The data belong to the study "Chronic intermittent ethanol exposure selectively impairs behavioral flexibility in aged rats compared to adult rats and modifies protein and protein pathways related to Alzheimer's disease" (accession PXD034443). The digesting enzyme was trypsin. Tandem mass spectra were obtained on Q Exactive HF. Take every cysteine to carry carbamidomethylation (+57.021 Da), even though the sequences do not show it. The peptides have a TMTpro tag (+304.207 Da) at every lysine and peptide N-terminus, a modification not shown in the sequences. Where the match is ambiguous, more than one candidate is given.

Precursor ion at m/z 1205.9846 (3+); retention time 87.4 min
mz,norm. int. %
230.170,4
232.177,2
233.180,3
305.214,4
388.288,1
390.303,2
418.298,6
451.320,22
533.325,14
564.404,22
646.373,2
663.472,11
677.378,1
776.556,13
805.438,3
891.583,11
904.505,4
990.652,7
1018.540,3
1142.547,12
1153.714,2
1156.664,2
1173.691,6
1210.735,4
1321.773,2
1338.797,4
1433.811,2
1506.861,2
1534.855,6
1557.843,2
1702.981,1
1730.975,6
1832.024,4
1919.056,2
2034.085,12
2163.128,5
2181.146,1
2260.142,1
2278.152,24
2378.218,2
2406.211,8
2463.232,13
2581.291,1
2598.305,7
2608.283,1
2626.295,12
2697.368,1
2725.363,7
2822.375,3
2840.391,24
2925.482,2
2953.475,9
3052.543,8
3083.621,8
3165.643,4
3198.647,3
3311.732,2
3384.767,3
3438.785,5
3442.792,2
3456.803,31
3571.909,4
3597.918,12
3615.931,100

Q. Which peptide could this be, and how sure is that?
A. IDGSQVIRPYTPVTSDEDQGYVDLVIK
Confidence: 0.99

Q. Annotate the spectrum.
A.
* 305.21 = intact tag
* 390.30 = a1
* 418.30 = b1
* 451.32 = y1
* 533.33 = b2
* 564.40 = y2
* 663.47 = y3
* 677.38 = b4
* 776.56 = y4
* 805.44 = b5
* 891.58 = y5
* 904.51 = b6
* 990.65 = y6
* 1153.71 = y7
* 1156.66 = b8-NH3
* 1173.69 = b8
* 1210.74 = y8
* 1321.77 = y9-NH3
* 1338.80 = y9
* 1433.81 = b10
* 1506.86 = a11
* 1534.86 = b11
* 1702.98 = a13
* 1730.98 = b13
* 1832.02 = b14
* 1919.06 = b15
* 2034.09 = b16
* 2163.13 = b17
* 2260.14 = b18-H2O
* 2278.15 = b18
* 2378.22 = a19
* 2406.21 = b19
* 2463.23 = b20
* 2598.31 = a21
* 2608.28 = b21-H2O
* 2626.30 = b21
* 2697.37 = a22
* 2725.36 = b22
* 2822.38 = b23-H2O
* 2840.39 = b23
* 2925.48 = a24
* 2953.48 = b24
* 3052.54 = b25
* 3083.62 = y25
* 3165.64 = b26
* 3198.65 = y26
* 3615.93 = prec

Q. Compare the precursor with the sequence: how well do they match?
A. Since the calculated m/z is 1205.9849, the error works out to -0.3 ppm.